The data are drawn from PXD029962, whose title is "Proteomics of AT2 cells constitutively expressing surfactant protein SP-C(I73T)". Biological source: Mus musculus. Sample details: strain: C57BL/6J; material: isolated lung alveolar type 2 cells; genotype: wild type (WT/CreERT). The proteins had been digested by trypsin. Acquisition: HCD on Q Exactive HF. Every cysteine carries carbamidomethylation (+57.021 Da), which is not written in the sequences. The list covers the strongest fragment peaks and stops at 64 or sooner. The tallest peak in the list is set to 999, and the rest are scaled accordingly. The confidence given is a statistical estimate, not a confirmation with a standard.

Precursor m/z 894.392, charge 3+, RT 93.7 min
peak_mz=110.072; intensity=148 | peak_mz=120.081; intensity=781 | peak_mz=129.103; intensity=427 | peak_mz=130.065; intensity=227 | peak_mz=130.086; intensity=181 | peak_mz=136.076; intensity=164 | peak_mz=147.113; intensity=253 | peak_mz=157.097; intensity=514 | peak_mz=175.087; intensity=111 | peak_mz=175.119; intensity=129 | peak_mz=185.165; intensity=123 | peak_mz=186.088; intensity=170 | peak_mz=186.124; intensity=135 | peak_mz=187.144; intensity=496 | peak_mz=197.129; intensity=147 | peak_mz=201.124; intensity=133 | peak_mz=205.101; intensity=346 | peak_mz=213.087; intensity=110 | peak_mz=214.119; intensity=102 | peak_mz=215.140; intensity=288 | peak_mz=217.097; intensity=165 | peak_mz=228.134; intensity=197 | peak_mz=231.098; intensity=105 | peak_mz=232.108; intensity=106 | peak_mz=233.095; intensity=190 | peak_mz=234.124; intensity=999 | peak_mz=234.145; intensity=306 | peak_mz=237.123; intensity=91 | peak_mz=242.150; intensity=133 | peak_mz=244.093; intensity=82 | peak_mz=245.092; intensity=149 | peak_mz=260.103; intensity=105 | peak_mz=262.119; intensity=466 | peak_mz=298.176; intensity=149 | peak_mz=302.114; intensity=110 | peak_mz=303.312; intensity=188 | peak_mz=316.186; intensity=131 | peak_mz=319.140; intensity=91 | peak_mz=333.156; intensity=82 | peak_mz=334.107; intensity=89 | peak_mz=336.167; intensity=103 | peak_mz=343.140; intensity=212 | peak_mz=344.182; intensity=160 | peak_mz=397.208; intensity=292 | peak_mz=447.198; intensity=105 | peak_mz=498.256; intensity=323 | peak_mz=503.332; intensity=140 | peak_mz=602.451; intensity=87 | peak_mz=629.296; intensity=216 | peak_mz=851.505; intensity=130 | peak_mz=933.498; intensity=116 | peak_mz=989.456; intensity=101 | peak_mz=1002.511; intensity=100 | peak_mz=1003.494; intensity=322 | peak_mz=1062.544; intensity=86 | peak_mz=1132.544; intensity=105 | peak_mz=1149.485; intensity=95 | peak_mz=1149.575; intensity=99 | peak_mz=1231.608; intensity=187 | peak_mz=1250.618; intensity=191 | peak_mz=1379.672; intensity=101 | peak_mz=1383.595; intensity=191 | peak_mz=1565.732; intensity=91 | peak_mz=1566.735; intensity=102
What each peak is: 110.072: H immonium, 120.081: F immonium, 129.103: y1-H2O, 130.086: y1-NH3, 136.076: Y immonium, 147.113: y1, 234.124: a2, 234.145: y2, 245.092: b2-NH3, 262.119: b2, 302.114: b3-NH3, 319.140: b3, 333.156: FGQ internal, 334.107: SMD internal, 397.208: y3, 447.198: b4, 498.256: y4, 629.296: y5, 989.456: y9, 1149.485: y10, 1383.595: y12
Ranking:
- NFGQLSMDPNGHSFCSSSVMTYSK [very likely, 90%]
Modified residues: only the fixed ones; Elemental formula: C113H169N31O39S3; Monoisotopic mass: 2680.1356 Da; Neutral mass: 2680.154 Da